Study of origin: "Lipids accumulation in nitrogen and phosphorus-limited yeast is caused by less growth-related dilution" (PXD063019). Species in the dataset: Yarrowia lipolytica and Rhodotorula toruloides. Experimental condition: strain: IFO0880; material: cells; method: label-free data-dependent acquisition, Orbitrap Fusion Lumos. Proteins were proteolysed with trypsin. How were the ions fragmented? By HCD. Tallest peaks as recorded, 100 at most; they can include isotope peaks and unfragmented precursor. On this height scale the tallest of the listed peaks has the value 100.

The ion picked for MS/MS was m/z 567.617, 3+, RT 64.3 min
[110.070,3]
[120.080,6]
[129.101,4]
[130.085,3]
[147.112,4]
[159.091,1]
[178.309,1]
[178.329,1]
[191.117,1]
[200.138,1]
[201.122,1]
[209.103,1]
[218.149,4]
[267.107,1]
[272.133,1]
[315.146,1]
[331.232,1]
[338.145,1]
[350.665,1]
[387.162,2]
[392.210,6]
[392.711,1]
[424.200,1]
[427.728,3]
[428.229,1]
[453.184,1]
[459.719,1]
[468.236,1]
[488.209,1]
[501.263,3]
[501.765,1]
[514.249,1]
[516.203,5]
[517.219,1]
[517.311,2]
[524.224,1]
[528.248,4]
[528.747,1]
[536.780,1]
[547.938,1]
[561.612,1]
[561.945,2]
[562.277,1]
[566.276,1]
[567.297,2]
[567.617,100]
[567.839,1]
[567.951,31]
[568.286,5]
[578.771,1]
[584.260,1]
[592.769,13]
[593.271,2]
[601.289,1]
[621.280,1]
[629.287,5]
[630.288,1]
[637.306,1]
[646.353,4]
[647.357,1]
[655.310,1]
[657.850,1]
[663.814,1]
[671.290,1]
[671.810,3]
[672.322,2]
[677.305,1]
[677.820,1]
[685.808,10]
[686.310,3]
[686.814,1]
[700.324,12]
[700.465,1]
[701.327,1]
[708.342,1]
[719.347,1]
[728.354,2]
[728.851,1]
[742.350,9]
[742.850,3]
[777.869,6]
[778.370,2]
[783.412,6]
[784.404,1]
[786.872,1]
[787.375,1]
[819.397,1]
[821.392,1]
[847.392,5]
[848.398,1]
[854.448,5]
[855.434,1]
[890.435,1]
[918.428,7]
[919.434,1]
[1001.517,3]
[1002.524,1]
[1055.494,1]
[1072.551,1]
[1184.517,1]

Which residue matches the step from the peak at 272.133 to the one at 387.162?
Observed difference: 115.029. Matching residue: aspartate (D). Residue mass: 115.027.

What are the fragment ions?
H immonium = 110.070, F immonium = 120.080, y(1)-18 = 129.101, y(1)-17 = 130.085, y(1) = 147.112, W immonium = 159.091, y(2)-18 = 200.138, y(2)-17 = 201.122, AH internal = 209.103, y(2) = 218.149, HE internal = 267.107, b(2) = 272.133, b(5)^2 = 315.146, y(3) = 331.232, AHE internal = 338.145, b(6)^2 = 350.665, b(3) = 387.162, y(6)^2 = 392.210, y(6)^2 13C = 392.711, b(7)^2 = 424.200, y(7)^2 = 427.728, y(7)^2 13C = 428.229, HEW internal = 453.184, b(8)^2 = 459.719, a(4) = 488.209, y(8)^2 = 501.263, y(8)^2 13C = 501.765, b(4) = 516.203, y(4) = 517.311, AHEW internal = 524.224, b(9)^2 = 528.248, b(9)^2 13C = 528.747, y(9)^2 = 536.780, prec-18^3 = 561.612, prec-17^3 = 561.945, prec-17^3 13C = 562.277, prec^3 = 567.617, prec^3 13C = 567.951, prec^3 13C2 = 568.286, b(10)-17^2 = 584.260, b(10)^2 = 592.769, b(10)^2 13C = 593.271, a(5) = 601.289, b(5) = 629.287, b(5) 13C = 630.288, y(5) = 646.353, y(5) 13C = 647.357, y(11)^2 = 657.850, b(11)^2 = 685.808, b(11)^2 13C = 686.310, b(11)^2 13C2 = 686.814, b(6) = 700.324, b(6) 13C = 701.327, b(12)^2 = 742.350, b(12)^2 13C = 742.850, b(13)^2 = 777.869, b(13)^2 13C = 778.370, y(6) = 783.412, a(7) = 819.397, b(7) = 847.392, b(7) 13C = 848.398, y(7) = 854.448, a(8) = 890.435, b(8) = 918.428, b(8) 13C = 919.434, y(8) = 1001.517, y(8) 13C = 1002.524, b(9) = 1055.494, y(9) = 1072.551

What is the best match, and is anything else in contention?
* RDDELAFAHEWLAK 0.99

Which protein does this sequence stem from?
Proteophosphoglycan 5 (FGENESH: predicted gene_1.325, A0A0K3C4D8, Rhodotorula toruloides), residues 557 to 570.

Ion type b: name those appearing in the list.
b2, b3, b4, b5, b6, b7, b8, b9, b10, b11, b12 and b13.

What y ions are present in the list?
y1, y2, y3, y4, y5, y6, y7, y8, y9 and y11.

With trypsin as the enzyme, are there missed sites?
No cut occurred after R1, so the count is 1.